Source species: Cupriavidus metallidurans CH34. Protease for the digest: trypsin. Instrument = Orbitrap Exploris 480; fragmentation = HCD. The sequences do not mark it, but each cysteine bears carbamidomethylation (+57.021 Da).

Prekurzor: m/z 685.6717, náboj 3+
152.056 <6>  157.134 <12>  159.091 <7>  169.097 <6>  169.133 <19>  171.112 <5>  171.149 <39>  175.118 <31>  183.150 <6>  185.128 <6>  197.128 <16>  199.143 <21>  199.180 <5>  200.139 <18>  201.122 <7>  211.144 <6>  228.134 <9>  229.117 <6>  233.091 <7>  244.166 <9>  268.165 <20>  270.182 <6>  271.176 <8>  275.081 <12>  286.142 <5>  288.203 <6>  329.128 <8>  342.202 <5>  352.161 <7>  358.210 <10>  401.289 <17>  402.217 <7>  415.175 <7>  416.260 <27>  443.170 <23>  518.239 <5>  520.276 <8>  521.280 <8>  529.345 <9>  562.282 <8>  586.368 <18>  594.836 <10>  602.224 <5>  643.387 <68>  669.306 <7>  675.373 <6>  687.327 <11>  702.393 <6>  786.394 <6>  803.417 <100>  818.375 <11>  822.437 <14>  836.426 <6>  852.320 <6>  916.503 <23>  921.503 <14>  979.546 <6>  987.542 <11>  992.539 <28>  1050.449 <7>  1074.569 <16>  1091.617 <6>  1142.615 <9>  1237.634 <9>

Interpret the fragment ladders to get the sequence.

The precursor m/z of 685.6717 at charge 3+ translates to a neutral mass of 2053.993 Da.

y ions in order from the C-terminus, measured from water plus a proton (19.018):
y1 175.118: +156.100 = R
y2 288.203: +113.085 = L/I
y 416.260: +128.057 = a gap, perhaps Q, or A + G
y 529.345: +113.085 = L/I
y 586.368: +57.023 = G
y 643.387: +57.019 = G
y 803.417: +160.030 = C(+57.02)
y 916.503: +113.086 = L/I
y 987.542: +71.039 = A
y 1074.569: +87.027 = S
y 1237.634: +163.065 = Y
The gap from the last y ion to the whole peptide (MH+) is 817.37, which corresponds to an open gap

b ladder, starting at 1.007 for a proton, read from the N-terminus:
b2 199.143: +198.136 = a gap consistent with V + V
b3 270.182: +71.039 = A
b 687.327: +417.145 = an open gap
b 818.375: +131.048 = M

Sequence with mass gaps: (198.136 Da)A(417.145 Da)MYSALCGGL(128.057 Da)LR. Each L may be isoleucine.

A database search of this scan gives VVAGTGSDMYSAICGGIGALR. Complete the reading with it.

VV accounts for the 198.136 gap (calc. 198.137).
GTGSD accounts for the 417.145 gap (calc. 417.150).
GA accounts for the 128.057 gap (calc. 128.059).
Whole peptide: calculated 2053.992 Da, measured 2053.993.

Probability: 99%
Peaks accounted for: 157.134 internal AI-CO | 171.112 internal VA | 171.149 a2 | 175.118 y1 | 185.128 internal AI | 199.143 b2 | 228.134 internal VAG | 270.182 b3 | 271.176 y2-NH3 | 275.081 internal CGG | 288.203 y2 | 402.217 y8^2+ | 416.260 y4 | 529.345 y5 | 586.368 y6 | 643.387 y7 | 687.327 b8 | 786.394 y8-NH3 | 803.417 y8 | 818.375 b9 | 916.503 y9 | 987.542 y10 | 1050.449 b11-H2O | 1074.569 y11 | 1237.634 y12